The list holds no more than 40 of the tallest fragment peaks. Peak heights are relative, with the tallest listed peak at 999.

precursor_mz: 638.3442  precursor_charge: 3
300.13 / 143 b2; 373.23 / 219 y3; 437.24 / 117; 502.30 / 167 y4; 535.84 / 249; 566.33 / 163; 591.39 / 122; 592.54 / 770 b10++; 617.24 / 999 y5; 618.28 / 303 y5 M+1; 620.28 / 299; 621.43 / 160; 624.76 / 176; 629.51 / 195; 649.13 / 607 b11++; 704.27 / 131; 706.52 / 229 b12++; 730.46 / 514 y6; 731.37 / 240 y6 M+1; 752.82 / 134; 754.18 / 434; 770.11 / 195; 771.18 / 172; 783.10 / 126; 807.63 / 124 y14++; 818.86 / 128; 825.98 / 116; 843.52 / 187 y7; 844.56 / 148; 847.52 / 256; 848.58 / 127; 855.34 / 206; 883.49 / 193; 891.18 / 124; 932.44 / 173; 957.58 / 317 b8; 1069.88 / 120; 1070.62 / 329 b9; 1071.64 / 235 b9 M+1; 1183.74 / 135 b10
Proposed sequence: WLFANPDILILDEPTR
How sure: 99%
Error: +0.7 ppm
Backbone bonds with an ion: 7 of 15
Organism: Butyrivibrio fibrisolvens
Precursor neutral mass: 1912.011 Da
Order taken from the database: W1-L2, F3-I8, P14-R16

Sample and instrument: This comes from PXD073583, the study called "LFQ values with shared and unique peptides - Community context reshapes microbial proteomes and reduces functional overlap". The protease here was trypsin. Note that fragmentation was by CID. Fragments were measured at unit resolution, so match them within 0.5 m/z.